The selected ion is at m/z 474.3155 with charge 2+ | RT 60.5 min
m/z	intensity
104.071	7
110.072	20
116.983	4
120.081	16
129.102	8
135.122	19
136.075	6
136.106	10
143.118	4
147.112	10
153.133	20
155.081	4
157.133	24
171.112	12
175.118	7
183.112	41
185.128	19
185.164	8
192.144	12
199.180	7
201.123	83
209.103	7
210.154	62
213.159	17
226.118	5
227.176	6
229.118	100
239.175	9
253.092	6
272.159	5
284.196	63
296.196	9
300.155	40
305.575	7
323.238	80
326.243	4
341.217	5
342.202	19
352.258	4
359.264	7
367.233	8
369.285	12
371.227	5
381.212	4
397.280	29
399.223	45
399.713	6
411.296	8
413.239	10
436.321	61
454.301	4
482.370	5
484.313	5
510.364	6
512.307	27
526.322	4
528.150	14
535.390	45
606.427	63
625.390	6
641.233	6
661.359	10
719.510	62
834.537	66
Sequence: IDLAVLLGK(+6.02) (confidence 0.99)
Modified residues: a heavy SILAC label on K9
Precursor mass error: +0.6 ppm
Matched intensity: 79%
Bonds covered: 8 of 8
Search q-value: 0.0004
Observed mass: 946.616 Da
Assignments:
104.071	7	?
110.072	20	?
116.983	4	?
120.081	16	?
129.102	8	?
135.122	19	y1-H2O
136.075	6	?
136.106	10	y1-NH3
143.118	4	AV-CO internal
147.112	10	?
153.133	20	y1
155.081	4	?
157.133	24	LA-CO internal
171.112	12	AV internal
175.118	7	?
183.112	41	?
185.128	19	LA internal
185.164	8	VL-CO internal
192.144	12	y2-H2O
199.180	7	LL-CO internal
201.123	83	a2
209.103	7	?
210.154	62	y2
213.159	17	VL internal
226.118	5	?
227.176	6	LL internal
229.118	100	b2
239.175	9	?
253.092	6	?
272.159	5	?
284.196	63	LAV internal
296.196	9	?
300.155	40	DLA internal
305.575	7	?
323.238	80	y3
326.243	4	VLL internal
341.217	5	?
342.202	19	b3
352.258	4	?
359.264	7	?
367.233	8	?
369.285	12	?
371.227	5	?
381.212	4	?
397.280	29	LAVL internal
399.223	45	DLAV internal
399.713	6	?
411.296	8	?
413.239	10	b4
436.321	61	y4
454.301	4	?
482.370	5	?
484.313	5	a5
510.364	6	?
512.307	27	b5
526.322	4	?
528.150	14	?
535.390	45	y5
606.427	63	y6
625.390	6	b6
641.233	6	?
661.359	10	?
719.510	62	y7
834.537	66	y8

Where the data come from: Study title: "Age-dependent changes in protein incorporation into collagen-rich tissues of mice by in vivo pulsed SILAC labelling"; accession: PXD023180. Species: Mus musculus. Sample conditions: treatment: pulsed SILAC heavy lysine diet. The peptides come from proteins digested with trypsin. Fragmented by HCD.